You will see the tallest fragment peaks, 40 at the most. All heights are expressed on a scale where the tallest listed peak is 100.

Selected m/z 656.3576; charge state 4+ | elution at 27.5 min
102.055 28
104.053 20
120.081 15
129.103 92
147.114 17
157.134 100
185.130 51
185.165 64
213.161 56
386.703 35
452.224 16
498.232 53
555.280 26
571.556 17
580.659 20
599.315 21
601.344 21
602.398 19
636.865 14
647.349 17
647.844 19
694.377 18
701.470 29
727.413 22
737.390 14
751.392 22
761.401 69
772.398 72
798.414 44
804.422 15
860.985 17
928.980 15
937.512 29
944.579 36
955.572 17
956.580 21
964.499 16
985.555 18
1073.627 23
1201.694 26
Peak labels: y1 +K 147.114 | y5 602.398 | y6 +V 701.470 | y9 +GSV 944.579 | y10 +E 1073.627 | y12 +GA 1201.694 | y12++ 601.344 | y13++ +A 636.865 | y14++ +N[+0.9840] 694.377 | y15++ +N 751.392 | y19++ 985.555 | y21+++ +PL 727.413 | b2 +AL 185.130 | b8 937.512 | y1-H2O 129.103 | a2 157.134 | immonium E 102.055
Top hit: ALEEPLRQIANN[+0.9840]AGAEGSVVVEKVK
Reliability: probable
Also possible: ALEEPLRQIAN[+0.9840]NAGAEGSVVVEKVK [outside chance]
Localization is not certain.
Mods: deamidation on N12; Theoretical neutral mass: 2621.4024 Da; Explained intensity: 45%; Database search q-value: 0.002; Source protein: Chaperonin GroEL (groEL, A0A1M6E6S5); Protein positions: 445-469; Observed mass: 2621.401 Da; Residues the ladder does not order: A1-L2, P5-L6, R7-Q8, I9-A10, G14-A15, G17-V19, V21-V24

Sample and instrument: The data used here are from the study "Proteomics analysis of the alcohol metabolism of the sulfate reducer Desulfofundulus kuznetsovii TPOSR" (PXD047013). This one is from Desulfofundulus sp. TPOSR. Conditions of this sample: strain: TPOSR (DSM 110707); genome: GCF_011393055.1; material: cells; treatment: lactate (20 mM) as electron donor; time: mid-exponential phase. Protease used: trypsin. Note that the data were acquired on Orbitrap Exploris 480 with HCD fragmentation.